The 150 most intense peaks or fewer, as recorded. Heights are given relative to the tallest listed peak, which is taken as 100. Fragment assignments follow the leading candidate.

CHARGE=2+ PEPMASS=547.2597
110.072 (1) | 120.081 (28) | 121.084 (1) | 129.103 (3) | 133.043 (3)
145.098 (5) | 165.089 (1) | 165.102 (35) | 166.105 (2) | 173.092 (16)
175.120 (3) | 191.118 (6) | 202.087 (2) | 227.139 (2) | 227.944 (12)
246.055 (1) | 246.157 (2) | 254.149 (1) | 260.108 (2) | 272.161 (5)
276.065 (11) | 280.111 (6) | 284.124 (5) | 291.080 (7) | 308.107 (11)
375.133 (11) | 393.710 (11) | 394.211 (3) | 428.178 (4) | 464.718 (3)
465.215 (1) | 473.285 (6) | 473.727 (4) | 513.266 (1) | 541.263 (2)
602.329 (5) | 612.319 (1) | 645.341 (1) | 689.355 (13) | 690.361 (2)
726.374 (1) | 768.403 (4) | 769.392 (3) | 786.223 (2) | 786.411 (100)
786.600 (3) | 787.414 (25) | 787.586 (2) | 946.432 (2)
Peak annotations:
175.120: y1
246.157: y2
473.285: y4
602.329: y5
689.355: y6
786.411: y7
393.710: y7^2
946.432: y8
473.727: y8^2
308.107: b2
768.403: y7-H2O
769.392: y7-NH3
464.718: y8-H2O^2
280.111: a2
428.178: int. PSEN
541.263: int. PSENI
120.081: F immonium
133.043: C(cam) immonium
121.084: F immonium isotope
394.211: y7^2 isotope
465.215: y8-H2O^2 isotope
690.361: y6 isotope
787.414: y7 isotope
Sequence: FC(+57.02)PSENIAR
Est. probability: 0.99
Modified residues: carbamidomethylation on C2; Explained intensity: 63%; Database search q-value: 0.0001; Neutral mass: 1092.505 Da; Residues the ladder does not order: N6-I7

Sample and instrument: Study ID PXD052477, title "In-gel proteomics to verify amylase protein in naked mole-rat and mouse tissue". The study covers Mus musculus and Heterocephalus glaber. Experimental condition: extract: in-gel tryptic digest. Cleavage enzyme: trypsin. Instrument and fragmentation method: Orbitrap Exploris 480, HCD.